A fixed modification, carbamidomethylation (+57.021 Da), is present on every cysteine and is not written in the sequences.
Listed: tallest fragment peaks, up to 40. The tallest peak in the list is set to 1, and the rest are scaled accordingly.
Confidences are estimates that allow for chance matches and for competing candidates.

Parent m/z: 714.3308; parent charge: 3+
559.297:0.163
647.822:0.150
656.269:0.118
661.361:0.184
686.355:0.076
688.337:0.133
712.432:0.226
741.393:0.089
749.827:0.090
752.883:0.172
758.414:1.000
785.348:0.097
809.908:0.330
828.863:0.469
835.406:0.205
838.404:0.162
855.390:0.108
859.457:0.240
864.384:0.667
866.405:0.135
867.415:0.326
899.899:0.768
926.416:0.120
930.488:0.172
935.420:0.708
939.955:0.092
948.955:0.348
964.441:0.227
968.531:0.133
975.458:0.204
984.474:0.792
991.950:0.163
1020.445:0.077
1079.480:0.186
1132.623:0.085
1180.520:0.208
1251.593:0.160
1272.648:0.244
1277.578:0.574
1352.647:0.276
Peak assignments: nothing assigned
Leading candidate: no reliable match
Neutral mass: 2139.971 Da

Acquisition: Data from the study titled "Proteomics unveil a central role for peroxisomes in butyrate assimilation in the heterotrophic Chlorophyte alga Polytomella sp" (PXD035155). The biological material was derived from Polytomella sp. SAG 198.80. Sample details: strain: SAG 198.80; material: cells; medium: HAP medium with acetate (1 gC/L); time: exponential growth phase. enzyme=trypsin. Tandem mass spectra were obtained on Q Exactive HF.